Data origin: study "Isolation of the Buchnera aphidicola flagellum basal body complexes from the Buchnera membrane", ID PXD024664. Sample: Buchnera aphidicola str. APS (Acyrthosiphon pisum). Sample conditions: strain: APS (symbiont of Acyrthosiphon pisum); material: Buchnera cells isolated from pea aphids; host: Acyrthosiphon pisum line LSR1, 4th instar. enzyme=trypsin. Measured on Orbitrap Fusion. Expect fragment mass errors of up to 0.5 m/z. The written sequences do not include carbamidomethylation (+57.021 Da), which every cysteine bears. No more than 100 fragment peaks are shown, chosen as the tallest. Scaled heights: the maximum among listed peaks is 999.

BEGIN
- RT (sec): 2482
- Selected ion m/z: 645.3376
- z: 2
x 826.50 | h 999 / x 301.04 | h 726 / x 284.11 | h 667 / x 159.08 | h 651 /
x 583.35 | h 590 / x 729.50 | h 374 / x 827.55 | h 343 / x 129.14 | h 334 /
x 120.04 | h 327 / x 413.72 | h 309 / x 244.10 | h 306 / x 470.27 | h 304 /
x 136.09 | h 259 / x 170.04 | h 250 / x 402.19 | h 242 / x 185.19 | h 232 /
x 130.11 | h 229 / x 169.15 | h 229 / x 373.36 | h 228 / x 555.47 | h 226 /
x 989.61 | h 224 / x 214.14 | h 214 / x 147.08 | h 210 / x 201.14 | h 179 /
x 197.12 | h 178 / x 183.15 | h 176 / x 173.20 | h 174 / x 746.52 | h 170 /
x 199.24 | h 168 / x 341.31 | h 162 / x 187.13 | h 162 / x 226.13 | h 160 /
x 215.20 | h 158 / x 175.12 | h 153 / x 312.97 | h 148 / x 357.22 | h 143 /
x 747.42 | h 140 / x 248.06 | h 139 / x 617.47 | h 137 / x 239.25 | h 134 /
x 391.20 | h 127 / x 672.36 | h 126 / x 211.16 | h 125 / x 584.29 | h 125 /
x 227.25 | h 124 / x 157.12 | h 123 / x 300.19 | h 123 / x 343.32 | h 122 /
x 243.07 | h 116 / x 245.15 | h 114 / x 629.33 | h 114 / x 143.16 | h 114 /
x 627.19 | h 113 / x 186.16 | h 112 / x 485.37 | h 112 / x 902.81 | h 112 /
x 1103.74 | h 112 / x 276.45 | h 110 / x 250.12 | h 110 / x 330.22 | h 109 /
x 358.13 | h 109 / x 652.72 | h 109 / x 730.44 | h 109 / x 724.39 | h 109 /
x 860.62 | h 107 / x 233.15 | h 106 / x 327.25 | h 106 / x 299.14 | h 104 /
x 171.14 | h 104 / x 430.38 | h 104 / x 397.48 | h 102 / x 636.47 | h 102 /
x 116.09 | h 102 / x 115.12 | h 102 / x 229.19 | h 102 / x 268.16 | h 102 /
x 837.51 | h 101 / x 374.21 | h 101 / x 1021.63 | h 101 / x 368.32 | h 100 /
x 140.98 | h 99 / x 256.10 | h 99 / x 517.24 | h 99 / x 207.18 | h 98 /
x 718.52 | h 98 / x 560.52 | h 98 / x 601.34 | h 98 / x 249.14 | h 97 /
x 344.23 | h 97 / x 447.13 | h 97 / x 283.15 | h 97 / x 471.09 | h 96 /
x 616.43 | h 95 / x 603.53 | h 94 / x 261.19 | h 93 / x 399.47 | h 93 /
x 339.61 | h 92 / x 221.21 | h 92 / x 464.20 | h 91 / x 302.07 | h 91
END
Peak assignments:
| m/z | ion |
|---|---|
| 147.08 | y1+ +K |
| 244.10 | y2+ +P |
| 357.22 | y3+ +I |
| 485.37 | y4+ +Q |
| 729.50 | y6+ +PF |
| 826.50 | y7+ +P |
| 413.72 | y7++ |
| 989.61 | y8+ +Y |
| 1103.74 | y9+ +N |
| 301.04 | b2+ +WN |
| 464.20 | b3+ +Y |
| 129.14 | y1-H2O+ |
| 226.13 | y2-H2O+ |
| 283.15 | b2-H2O+ |
| 284.11 | b2-NH3+ |
| 447.13 | b3-NH3+ |
| 636.47 | precursor-H2O++ |
| 120.04 | imm F |
| 136.09 | imm Y |
| 730.44 | y6+ 13C |
| 827.55 | y7+ 13C |
Suggested sequence: WNYPPFQIPK
Estimated confidence: high
Close rivals: none close
Modified residues: none
Theoretical neutral mass: 1288.6604 Da
Error: +0.2 ppm
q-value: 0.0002
From protein: Transketolase (tkt, P57195)
Location: 279-288
Precursor neutral mass: 1288.661 Da